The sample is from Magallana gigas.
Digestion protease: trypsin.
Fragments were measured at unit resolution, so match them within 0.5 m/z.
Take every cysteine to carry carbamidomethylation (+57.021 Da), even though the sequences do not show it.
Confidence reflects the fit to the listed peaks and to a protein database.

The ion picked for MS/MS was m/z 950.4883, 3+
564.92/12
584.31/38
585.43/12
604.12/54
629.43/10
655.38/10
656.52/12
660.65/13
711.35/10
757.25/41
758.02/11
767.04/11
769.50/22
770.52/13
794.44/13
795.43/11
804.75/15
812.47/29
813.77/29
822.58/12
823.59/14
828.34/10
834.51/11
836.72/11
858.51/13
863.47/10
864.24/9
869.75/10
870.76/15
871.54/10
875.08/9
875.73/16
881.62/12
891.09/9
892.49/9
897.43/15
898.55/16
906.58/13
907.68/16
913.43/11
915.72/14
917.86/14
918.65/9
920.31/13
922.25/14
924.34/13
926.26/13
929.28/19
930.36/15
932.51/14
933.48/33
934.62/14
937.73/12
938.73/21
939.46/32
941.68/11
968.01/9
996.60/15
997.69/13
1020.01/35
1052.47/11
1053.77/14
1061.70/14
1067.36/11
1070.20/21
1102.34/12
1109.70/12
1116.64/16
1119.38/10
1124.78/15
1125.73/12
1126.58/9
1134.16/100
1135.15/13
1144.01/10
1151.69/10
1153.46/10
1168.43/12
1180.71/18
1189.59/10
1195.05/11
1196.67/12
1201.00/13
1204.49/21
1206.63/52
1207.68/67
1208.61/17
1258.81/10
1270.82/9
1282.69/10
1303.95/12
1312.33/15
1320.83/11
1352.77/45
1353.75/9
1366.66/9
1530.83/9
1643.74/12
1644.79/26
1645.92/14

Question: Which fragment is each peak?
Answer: 584.31 (y5), 655.38 (y6 +A), 769.50 (y7 +N), 897.43 (y8 +Q), 1109.70 (y10 +IV), 1206.63 (y11 +P), 604.12 (y11 2+), 828.34 (y15 2+), 863.47 (y16 2+ +A), 1020.01 (y19 2+ +PSQ), 1070.20 (y20 2+ +T), 1151.69 (y21 2+ +Y), 711.35 (b6), 812.47 (b7 +T), 1282.69 (b12), 1530.83 (b14 +TF), 1643.74 (b15 +L), 822.58 (b15 2+), 794.44 (b7-H2O), 757.25 (b14-H2O 2+), 996.60 (y9 or b9), 1124.78 (b10 or b21-H2O 2+), 585.43 (y5 iso1), 770.52 (y7 iso1)

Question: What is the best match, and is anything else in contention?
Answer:
1. SLLSM[+15.9949]YTPSQASTFLPIVQNAPNPEK [0.99]